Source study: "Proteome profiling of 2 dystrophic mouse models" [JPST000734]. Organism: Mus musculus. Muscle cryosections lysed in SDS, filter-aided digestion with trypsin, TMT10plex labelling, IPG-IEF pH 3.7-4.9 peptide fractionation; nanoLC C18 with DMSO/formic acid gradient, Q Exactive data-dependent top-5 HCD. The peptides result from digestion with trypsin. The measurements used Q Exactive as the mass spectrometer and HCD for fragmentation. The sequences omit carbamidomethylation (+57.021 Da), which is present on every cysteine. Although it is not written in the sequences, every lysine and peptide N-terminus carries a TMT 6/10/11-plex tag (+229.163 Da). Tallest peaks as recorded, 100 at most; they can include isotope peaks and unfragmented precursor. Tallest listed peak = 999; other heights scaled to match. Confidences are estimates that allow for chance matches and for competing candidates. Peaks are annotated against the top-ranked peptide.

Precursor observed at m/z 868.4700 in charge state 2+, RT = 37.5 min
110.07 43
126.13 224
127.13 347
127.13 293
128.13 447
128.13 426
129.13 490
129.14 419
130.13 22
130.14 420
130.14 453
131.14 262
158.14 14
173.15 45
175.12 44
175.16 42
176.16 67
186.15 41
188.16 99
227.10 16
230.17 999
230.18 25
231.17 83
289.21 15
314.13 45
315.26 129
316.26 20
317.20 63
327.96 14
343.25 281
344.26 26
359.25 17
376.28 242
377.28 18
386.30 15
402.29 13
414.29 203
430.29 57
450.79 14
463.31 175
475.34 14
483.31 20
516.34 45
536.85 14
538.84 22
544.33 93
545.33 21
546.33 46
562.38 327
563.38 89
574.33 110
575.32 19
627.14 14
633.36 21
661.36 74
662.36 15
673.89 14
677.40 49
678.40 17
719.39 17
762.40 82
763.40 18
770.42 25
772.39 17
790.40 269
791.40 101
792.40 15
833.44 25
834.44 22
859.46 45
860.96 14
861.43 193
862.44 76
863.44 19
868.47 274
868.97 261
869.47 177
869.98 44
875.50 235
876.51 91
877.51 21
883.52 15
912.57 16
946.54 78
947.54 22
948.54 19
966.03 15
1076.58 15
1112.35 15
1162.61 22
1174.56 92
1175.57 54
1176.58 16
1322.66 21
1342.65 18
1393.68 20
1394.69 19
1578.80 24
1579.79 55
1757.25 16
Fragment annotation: 376.28 (y1 +K), 463.31 (y2 +S), 562.38 (y3 +V), 677.40 (y4 +D), 875.50 (y6 +PT), 946.54 (y7 +A), 1162.61 (y9 +SE), 1322.66 (y10 +C), 1393.68 (y11 +A), 343.25 (b1 +L), 414.29 (b2 +A), 574.33 (b3 +C), 661.36 (b4 +S), 790.40 (b5 +E), 861.43 (b6 +A), 1174.56 (b9 +PTD), 359.25 (y1-NH3), 772.39 (b5-H2O), 1342.65 (b11-H2O), 315.26 (a1), 386.30 (a2), 546.33 (a3), 633.36 (a4), 762.40 (a5), 833.44 (a6), 859.46 (p-H2O^2+), 868.47 (p^2+), 314.13 (int PTD), 230.17 (tag ion), 126.13 (tag reporter), 127.13 (tag reporter), 127.13 (tag reporter), 128.13 (tag reporter), 128.13 (tag reporter), 129.13 (tag reporter), 129.14 (tag reporter), 130.13 (tag reporter), 130.14 (tag reporter), 130.14 (tag reporter), 131.14 (tag reporter), 231.17 (tag ion isotope), 316.26 (a1 isotope), 344.26 (b1 isotope), 377.28 (y1 isotope), 563.38 (y3 isotope), 662.36 (b4 isotope), 678.40 (y4 isotope), 763.40 (a5 isotope), 791.40 (b5 isotope), 792.40 (b5 2nd isotope), 834.44 (a6 isotope), 862.44 (b6 isotope), 863.44 (b6 2nd isotope), 868.97 (p^2+ isotope), 869.47 (p^2+ 2nd isotope), 869.98 (p^2+ 3rd isotope), 876.51 (y6 isotope), 877.51 (y6 2nd isotope), 947.54 (y7 isotope), 948.54 (y7 2nd isotope), 1175.57 (b9 isotope), 1176.58 (b9 2nd isotope), 1394.69 (y11 isotope)
Potential peptides:
1. LACSEAPTDVSK (secure, 99%)
Modifications: only the fixed ones
Molecular formula: C68[13C]8H128N16[15N]2O25S
Calculated mass: 1734.9228 Da
Error: +1.5 ppm
Share of listed intensity explained: 89%
Cleavages seen: 10 of 11
From protein: 182 kDa tankyrase-1-binding protein (Tnks1bp1, P58871)
Species: Mus musculus
Stretches of unproven order: P7-T8